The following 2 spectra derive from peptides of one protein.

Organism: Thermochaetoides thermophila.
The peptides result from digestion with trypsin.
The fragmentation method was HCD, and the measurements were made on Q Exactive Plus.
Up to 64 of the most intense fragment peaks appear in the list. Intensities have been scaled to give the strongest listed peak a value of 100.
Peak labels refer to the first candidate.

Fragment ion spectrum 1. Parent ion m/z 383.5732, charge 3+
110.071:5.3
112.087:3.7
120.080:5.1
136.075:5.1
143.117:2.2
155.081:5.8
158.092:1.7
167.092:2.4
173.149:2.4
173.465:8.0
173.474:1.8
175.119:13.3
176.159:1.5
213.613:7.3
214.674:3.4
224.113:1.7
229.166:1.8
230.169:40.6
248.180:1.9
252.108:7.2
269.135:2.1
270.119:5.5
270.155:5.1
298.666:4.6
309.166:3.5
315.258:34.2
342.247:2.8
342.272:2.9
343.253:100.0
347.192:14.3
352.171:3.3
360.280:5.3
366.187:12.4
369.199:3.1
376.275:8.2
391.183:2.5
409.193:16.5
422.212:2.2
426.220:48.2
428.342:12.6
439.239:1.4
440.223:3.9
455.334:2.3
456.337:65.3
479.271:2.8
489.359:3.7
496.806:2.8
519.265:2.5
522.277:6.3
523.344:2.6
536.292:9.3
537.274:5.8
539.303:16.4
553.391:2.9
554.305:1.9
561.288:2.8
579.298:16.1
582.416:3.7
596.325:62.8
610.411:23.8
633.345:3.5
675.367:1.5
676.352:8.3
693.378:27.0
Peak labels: 175.119 -> y1 +R | 369.199 -> y2 +H[Carbamidomethyl] | 426.220 -> y3 +G | 213.613 -> y3²⁺ | 539.303 -> y4 +I | 270.155 -> y4²⁺ | 596.325 -> y5 +G | 298.666 -> y5²⁺ | 693.378 -> y6 +P | 347.192 -> y6²⁺ | 343.253 -> b1 +[TMT6plex]-L | 456.337 -> b2 +I | 553.391 -> b3 +P | 610.411 -> b4 +G | 158.092 -> y1-NH3 | 352.171 -> y2-NH3 | 409.193 -> y3-NH3 | 522.277 -> y4-NH3 | 579.298 -> y5-NH3 | 676.352 -> y6-NH3 | 315.258 -> a1 | 428.342 -> a2 | 582.416 -> a4 | 155.081 -> internal PG | 224.113 -> internal GH[Carbamidomethyl]-CO | 252.108 -> internal GH[Carbamidomethyl] | 422.212 -> internal GIGH[Carbamidomethyl] | 519.265 -> internal PGIGH[Carbamidomethyl] | 110.071 -> imm. H | 112.087 -> imm. R-NH3 | 230.169 -> cleaved tag
Match: [TMT6plex]-LIPGIGH[Carbamidomethyl]R
Confidence: fairly confident

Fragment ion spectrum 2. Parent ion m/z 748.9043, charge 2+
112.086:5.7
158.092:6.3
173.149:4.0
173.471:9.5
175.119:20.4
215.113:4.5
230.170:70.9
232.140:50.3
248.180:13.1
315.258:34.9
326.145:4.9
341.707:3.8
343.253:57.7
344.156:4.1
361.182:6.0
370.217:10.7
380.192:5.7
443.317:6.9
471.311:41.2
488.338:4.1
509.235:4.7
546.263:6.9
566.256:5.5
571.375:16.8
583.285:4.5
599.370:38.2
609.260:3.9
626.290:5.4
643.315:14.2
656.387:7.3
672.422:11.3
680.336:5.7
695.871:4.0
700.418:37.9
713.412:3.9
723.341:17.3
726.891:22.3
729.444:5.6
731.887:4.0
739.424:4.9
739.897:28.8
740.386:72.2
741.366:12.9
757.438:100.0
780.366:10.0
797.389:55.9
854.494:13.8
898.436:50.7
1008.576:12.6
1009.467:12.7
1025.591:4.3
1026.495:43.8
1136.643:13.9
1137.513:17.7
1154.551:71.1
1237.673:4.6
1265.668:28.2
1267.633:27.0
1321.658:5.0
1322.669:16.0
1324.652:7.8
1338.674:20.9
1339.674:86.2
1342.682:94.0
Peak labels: 175.119 -> y1 +R | 232.140 -> y2 +G | 361.182 -> y3 +E | 546.263 -> y5 +GQ | 643.315 -> y6 +P | 797.389 -> y8 +GP | 898.436 -> y9 +T | 1026.495 -> y10 +Q | 1154.551 -> y11 +Q | 343.253 -> b1 +[TMT6plex]-L | 471.311 -> b2 +Q | 599.370 -> b3 +Q | 700.418 -> b4 +T | 757.438 -> b5 +G | 854.494 -> b6 +P | 1265.668 -> b10 | 158.092 -> y1-NH3 | 215.113 -> y2-NH3 | 344.156 -> y3-NH3 | 626.290 -> y6-NH3 | 723.341 -> y7-NH3 | 780.366 -> y8-NH3 | 1009.467 -> y10-NH3 | 739.424 -> b5-H2O | 315.258 -> a1 | 443.317 -> a2 | 571.375 -> a3 | 672.422 -> a4 | 729.444 -> a5 | 1237.673 -> a10 | 739.897 -> p-H2O²⁺ | 740.386 -> p-NH3²⁺ | 380.192 -> internal PPGQ | 509.235 -> internal PPGQE | 566.256 -> internal PPGQEG | 112.086 -> imm. R-NH3 | 230.170 -> cleaved tag
Match: [TMT6plex]-LQQTGPPGQEGR
Confidence: confident

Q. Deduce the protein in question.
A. ATP citrate synthase (CTHT_0015950, G0S246, Chaetomium thermophilum).

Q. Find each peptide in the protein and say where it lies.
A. LIPGIGHR (514-521), LQQTGPPGQEGR (643-654).

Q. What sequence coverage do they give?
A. Together they cover 20 out of 659 residues (3%).